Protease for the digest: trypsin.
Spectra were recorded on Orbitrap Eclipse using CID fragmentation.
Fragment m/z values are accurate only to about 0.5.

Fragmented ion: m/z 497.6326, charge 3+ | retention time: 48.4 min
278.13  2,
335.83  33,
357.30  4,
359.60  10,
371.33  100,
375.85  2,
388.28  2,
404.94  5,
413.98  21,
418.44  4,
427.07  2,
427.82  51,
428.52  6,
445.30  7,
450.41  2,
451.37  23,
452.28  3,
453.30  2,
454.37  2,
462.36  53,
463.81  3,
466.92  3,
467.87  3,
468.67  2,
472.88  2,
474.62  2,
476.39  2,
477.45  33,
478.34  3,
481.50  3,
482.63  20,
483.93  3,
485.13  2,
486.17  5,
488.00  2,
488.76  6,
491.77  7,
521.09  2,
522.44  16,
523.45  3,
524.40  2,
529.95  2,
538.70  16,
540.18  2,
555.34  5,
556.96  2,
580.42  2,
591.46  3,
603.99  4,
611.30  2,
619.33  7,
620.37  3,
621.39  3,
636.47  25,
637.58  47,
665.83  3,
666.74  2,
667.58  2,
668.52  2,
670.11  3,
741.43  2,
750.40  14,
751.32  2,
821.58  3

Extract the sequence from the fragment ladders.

For the precursor at m/z 497.6326 in charge state 3+, the neutral mass is 1489.876 Da.

Reading the y ions from the C-terminus, with water plus a proton (19.018) as the start:
y1 451.37: +432.35 = K(+304.21)
y2 522.44: +71.07 = A
y3 637.58: +115.14 = perhaps D
y4 750.40: +112.82 = L/I
y5 821.58: +71.18 = A
MH+ minus the last y ion: 669.30 = a gap (residues unknown)

b series, N-terminal end first, starting from the mass of a proton (1.007):
b1 418.44: +417.43 = L/I with the terminal +304.21
b2 555.34: +136.90 = H
b? 741.43: +186.09 = maybe W, or A + D, or E + G, or S + V; order not shown

From b 555.34, y 821.58 and the neutral mass: 114.97 = D

Result: [+304.2071]-LHDAL<115.14>AK[+304.2071], incomplete where a mass is shown. Leu and Ile weigh the same, so both are written L.

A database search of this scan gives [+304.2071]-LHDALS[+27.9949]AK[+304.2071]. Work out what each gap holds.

- S[+27.9949]: calculated 115.027, observed 115.14
Peptide mass: 1489.875 Da (calculated).

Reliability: high
Annotation: y1 = 451.37 | y2 = 522.44 | y3 = 637.58 | y4 = 750.40 | y5 = 821.58 | b1 = 418.44 | b2 = 555.34 | b3²⁺ = 335.83 | b4 = 741.43 | b4²⁺ = 371.33 | b5²⁺ = 427.82 | y1 isotope = 452.28 | y2 isotope = 523.45 | y4 isotope = 751.32